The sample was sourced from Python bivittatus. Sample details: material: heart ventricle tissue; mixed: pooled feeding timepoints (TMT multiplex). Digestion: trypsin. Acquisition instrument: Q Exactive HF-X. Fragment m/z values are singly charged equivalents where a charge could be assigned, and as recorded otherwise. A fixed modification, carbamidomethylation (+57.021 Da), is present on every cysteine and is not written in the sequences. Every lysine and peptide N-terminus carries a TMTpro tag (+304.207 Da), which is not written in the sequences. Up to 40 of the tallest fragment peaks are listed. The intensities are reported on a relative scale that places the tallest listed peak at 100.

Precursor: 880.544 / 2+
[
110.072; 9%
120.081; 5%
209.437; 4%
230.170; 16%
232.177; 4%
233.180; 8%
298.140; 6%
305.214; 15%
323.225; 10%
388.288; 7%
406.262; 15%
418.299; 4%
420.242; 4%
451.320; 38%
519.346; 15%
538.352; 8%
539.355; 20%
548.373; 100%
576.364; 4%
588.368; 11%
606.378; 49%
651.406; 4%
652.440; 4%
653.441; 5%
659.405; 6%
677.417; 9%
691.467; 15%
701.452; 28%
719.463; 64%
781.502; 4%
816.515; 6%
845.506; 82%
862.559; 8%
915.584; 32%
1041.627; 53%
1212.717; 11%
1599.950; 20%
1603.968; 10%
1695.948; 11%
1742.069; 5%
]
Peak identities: 451.320 [y1 +K]; 548.373 [y2 +P]; 677.417 [y3 +E]; 845.506 [y5 +PA]; 1041.627 [y7 +PV]; 406.262 [b1 +T]; 519.346 [b2 +L]; 606.378 [b3 +S]; 719.463 [b4 +I]; 816.515 [b5 +P]; 915.584 [b6 +V]; 1212.717 [b9 +PAE]; 659.405 [y3-H2O]; 588.368 [b3-H2O]; 701.452 [b4-H2O]; 691.467 [a4]; 298.140 [PAE internal]; 305.214 [tag ion]
Best hit: TLSIPVPAEPK (near certain, 99%)
Mods: only the fixed ones
Formula: C69[13C]14H140N14[15N]4O22
Calculated monoisotopic mass: 1759.0741 Da
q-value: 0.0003
Species: Python bivittatus
Neutral mass: 1759.073 Da